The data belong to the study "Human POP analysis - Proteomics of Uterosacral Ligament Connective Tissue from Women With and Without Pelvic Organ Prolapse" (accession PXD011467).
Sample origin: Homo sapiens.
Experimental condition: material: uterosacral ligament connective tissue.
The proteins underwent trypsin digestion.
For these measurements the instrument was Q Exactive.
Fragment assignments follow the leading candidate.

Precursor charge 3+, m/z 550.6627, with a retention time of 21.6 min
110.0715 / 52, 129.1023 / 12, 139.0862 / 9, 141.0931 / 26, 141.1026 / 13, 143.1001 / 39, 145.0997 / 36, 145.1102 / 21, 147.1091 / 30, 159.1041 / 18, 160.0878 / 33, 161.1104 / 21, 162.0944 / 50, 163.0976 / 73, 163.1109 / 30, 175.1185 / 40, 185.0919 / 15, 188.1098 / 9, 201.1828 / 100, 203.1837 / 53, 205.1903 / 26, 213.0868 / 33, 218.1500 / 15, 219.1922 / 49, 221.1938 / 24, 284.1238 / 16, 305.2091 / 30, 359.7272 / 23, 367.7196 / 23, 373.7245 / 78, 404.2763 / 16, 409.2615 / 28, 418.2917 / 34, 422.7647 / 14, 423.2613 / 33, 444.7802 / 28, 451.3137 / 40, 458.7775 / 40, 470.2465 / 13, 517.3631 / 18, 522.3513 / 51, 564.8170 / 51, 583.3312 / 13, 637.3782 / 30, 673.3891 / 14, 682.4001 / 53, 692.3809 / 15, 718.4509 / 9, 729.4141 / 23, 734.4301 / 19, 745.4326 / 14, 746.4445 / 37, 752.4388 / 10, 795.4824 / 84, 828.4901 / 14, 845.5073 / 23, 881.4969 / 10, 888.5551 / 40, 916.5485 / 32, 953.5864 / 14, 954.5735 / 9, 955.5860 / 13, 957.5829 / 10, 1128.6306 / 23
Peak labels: y1 451.31, y2 522.35, y3 637.38, y4 734.43, y4(2+) 367.72, b1 404.28, b4 746.44, b4(2+) 373.72, b5 845.51, b5(2+) 423.26, b6 916.55, b6(2+) 458.78, b8 1128.63, b8(2+) 564.82, b4-NH3 729.41, b5-NH3 828.49, a4 718.45, a6 888.56, int(APD) 284.12, intact tag 305.21
Potential peptides:
1. (+304.21)-VRGEVAPDAK(+304.21), 99%
Theoretical neutral mass: 1648.9722 Da
Intensity explained: 33%
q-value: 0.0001
Source protein: Galectin-1 (LGALS1, P09382)
Location: 20-29
Protein's organism: Homo sapiens
Precursor neutral mass: 1648.966 Da
Order not shown by the fragments: R2-E4